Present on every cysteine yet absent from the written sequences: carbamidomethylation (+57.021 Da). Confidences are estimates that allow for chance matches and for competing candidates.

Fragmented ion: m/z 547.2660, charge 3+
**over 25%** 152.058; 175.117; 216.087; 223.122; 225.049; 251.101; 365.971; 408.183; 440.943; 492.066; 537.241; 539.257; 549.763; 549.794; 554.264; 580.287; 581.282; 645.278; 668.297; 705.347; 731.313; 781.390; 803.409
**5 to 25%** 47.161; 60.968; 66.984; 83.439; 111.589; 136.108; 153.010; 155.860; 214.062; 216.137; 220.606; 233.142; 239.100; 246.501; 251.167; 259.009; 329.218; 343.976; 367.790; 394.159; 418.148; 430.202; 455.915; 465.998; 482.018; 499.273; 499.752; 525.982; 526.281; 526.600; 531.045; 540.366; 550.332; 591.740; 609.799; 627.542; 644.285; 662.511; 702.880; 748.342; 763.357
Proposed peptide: M(ox)RPQDSKLENYSR
How sure: firm, 99%
Alternatives: none close
Modified residues: oxidation on M1; Elemental formula: C67H110N22O24S; Explained intensity: 20%; Organism: Chlamydomonas reinhardtii; Observed mass: 1638.776 Da; Residues whose order the peaks leave open: M1-D5, N10-S12
What each peak is: 175.117 -> y1 +R | 539.257 -> y4 +NYS | 668.297 -> y5 +E | 781.390 -> y6 +L | 644.285 -> b5 | 731.313 -> b6 +S | 430.202 -> b7^2 +K | 408.183 -> y3-NH3 | 580.287 -> b5-CH4SO

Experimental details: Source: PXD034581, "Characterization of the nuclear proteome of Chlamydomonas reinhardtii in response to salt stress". Sampled organism(s): Chlamydomonas reinhardtii. The study examines how the green alga Chlamydomonas reinhardtii adapts to moderate salt stress, which raises neutral lipid content without slowing growth. Exponential-phase cultures were given 0.1 M NaCl or plain TAP medium for 24 hours, and the nuclear proteome was compared in three biological replicates per condition. Sample details: strain: CC-503 cw92 mt+; material: cells; extract: nuclear proteins; medium: TAP medium; time: 24 h. The peptides come from proteins digested with trypsin. MS instrument: maXis.